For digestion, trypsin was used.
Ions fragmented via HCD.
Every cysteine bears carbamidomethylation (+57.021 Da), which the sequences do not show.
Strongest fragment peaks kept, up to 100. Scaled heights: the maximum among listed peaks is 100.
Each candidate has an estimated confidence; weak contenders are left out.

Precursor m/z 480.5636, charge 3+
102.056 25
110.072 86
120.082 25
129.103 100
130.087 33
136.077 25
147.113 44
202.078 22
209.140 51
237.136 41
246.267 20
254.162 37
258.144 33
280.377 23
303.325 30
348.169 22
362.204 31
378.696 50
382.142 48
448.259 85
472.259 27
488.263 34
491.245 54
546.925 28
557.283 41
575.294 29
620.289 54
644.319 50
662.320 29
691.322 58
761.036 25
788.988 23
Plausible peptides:
1. RPFSSSSAEESQK, 0.99
Modifications: none
Calculated mass: 1438.6688 Da
Error: +0.1 ppm
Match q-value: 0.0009
Order not fixed by the main ion series: R1-P2, F3-S4, S11-Q12
Peak labels: E immonium (102.056) | F immonium (120.082) | y1-H2O (129.103) | y1-NH3 (130.087) | y1 (147.113) | b2-NH3 (237.136) | b2 (254.162) | y2-NH3 (258.144) | y3 (362.204) | b4 (488.263) | y4 (491.245) | b5-H2O (557.283) | b5 (575.294) | y5 (620.289) | b6-H2O (644.319) | b6 (662.320) | y6 (691.322)